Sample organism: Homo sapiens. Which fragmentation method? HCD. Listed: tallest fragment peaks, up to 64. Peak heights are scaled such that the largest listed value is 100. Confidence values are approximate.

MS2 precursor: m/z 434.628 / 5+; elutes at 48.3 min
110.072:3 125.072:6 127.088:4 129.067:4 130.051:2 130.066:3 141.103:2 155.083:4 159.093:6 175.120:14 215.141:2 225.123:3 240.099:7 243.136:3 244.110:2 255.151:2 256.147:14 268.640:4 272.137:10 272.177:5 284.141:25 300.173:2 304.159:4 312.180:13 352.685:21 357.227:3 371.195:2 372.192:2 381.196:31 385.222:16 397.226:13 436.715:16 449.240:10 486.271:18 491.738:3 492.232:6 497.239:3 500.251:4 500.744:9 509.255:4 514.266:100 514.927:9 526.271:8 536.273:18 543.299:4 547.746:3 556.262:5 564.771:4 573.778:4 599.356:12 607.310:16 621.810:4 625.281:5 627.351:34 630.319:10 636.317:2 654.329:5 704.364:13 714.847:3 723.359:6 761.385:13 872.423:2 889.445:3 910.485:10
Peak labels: 110.072: imm H | 127.088: GP-CO internal | 155.083: GP internal | 159.093: imm W | 175.120: y1 | 215.141: LE-CO internal | 225.123: y3++ | 243.136: LE internal | 256.147: PW-CO internal | 268.640: y4++ | 272.137: b2 | 272.177: WL-CO internal | 284.141: PW internal | 300.173: WL internal | 304.159: y5++ | 312.180: y2 | 352.685: y6++ | 357.227: a3 | 371.195: LEQ internal | 372.192: y7-H2O++ | 381.196: y7++ | 385.222: b3 | 397.226: LPW internal | 436.715: y8-NH3++ | 449.240: y3 | 486.271: a4 | 497.239: b4-NH3 | 500.251: y9-H2O++ | 500.744: y9-NH3++ | 509.255: y9++ | 514.266: b4 | 514.927: y13+++ | 526.271: ELPW internal | 536.273: y4 | 564.771: y10-H2O++ | 573.778: y10++ | 599.356: a5 | 607.310: y5 | 621.810: y11-NH3++ | 627.351: b5 | 630.319: y11++ | 654.329: PWLEQ internal | 704.364: y6 | 714.847: y12-NH3++ | 723.359: y12++ | 761.385: y7 | 872.423: y8-NH3 | 889.445: y8 | 910.485: b7
Proposed peptide: RDLELPWLEQQGPASHHR (confidence 0.99)
Formula: C95H145N31O28
Theoretical neutral mass: 2168.0875 Da
Matched intensity: 90%
Species: Homo sapiens
Observed mass: 2168.104 Da
Residues whose order the peaks leave open: R1-D2